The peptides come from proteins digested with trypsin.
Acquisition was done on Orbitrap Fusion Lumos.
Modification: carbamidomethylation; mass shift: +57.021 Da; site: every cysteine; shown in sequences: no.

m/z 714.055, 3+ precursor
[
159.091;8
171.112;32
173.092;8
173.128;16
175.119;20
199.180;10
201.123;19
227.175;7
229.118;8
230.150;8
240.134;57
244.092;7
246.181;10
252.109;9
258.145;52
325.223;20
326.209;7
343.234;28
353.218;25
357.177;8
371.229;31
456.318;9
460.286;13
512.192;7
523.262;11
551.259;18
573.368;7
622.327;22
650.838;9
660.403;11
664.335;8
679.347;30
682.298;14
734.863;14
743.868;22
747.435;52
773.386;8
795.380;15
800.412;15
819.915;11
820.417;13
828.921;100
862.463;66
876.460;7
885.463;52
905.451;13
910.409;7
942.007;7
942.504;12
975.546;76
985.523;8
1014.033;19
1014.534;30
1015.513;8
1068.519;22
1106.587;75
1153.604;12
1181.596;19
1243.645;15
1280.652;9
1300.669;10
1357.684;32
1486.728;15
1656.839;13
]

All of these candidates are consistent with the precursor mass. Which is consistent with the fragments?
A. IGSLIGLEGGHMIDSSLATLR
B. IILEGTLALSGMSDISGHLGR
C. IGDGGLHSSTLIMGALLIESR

It is A, IGSLIGLEGGHMIDSSLATLR. Counting the matched b and y ions gives 27 for A, 3 for B and 4 for C.

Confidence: 99%
Fragment annotation: b2 = 171.112 | internal-AT = 173.092 | internal-SL-CO = 173.128 | y1 = 175.119 | internal-LI-CO = 199.180 | internal-SL = 201.123 | internal-LI = 227.175 | internal-ID = 229.118 | a3 = 230.150 | b3-H2O = 240.134 | internal-EGG = 244.092 | internal-GGH = 252.109 | b3 = 258.145 | a4 = 343.234 | b4-H2O = 353.218 | internal-GLEG = 357.177 | b4 = 371.229 | y4 = 460.286 | y5 = 573.368 | y11^2+ = 622.327 | y12^2+ = 650.838 | y6 = 660.403 | y13^2+ = 679.347 | y14-H2O^2+ = 734.863 | y14^2+ = 743.868 | y7 = 747.435 | y15^2+ = 800.412 | y16-H2O^2+ = 819.915 | y16-H2O^2+ 13C = 820.417 | y16^2+ = 828.921 | y8 = 862.463 | b18^2+ = 876.460 | y17^2+ = 885.463 | y18^2+ = 942.007 | y18^2+ 13C = 942.504 | y9 = 975.546 | y19^2+ = 985.523 | y20^2+ = 1014.033 | y20^2+ 13C = 1014.534 | y10 = 1106.587 | y11 = 1243.645 | y12 = 1300.669 | y13 = 1357.684 | y14 = 1486.728 | y16 = 1656.839